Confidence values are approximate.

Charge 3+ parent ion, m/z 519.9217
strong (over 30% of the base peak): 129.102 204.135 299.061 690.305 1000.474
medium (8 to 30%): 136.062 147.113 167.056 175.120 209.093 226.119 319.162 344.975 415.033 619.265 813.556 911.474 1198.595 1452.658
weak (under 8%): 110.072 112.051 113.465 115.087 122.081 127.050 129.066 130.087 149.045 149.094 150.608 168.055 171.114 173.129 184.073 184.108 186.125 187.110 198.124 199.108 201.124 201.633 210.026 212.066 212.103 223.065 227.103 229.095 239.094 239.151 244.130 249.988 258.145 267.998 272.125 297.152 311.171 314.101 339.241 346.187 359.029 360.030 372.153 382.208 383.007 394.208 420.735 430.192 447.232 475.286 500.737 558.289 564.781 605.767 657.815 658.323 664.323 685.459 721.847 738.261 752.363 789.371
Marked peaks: y1-H2O at 129.102, y1-NH3 at 130.087, y1 at 147.113, y2-H2O at 186.125, y2-NH3 at 187.110, y2 at 204.135, b2-H2O at 226.119, b2-NH3 at 227.103, b2 at 244.130, int. PNV at 311.171, y3 at 319.162, int. AGNE at 372.153, int. PNVA at 382.208, b4 at 430.192, y10++ at 500.737, b5 at 558.289, y11++ at 564.781, y6 at 619.265, y13++ at 657.815, y13++ 13C at 658.323, y7 at 690.305, b7-NH3 at 752.363, y8 at 789.371, y10 at 1000.474
Ranking:
1) DKDAKPNVAGNEDGK, probability 0.99
Modifications: none
Chemical formula: C63H104N20O26
Calculated mass: 1556.7431 Da
Precursor error: +0.1 ppm
Share of listed intensity explained: 49%
Source protein: WD repeat-containing protein JIP5 (JIP5, Q06214)
Residues: 256-270
Neutral mass: 1556.743 Da
Residues whose order the peaks leave open: D1-K2, D3-A4, P6-N7, G10-E12

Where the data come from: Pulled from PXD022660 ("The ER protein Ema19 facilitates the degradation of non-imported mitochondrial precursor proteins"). The study's record names Chlamydomonas reinhardtii and Saccharomyces cerevisiae. The peptides come from proteins digested with trypsin. Acquisition was done on Q Exactive HF. Multiply charged fragments may be listed at their singly charged m/z, since the data were charge-deconvoluted.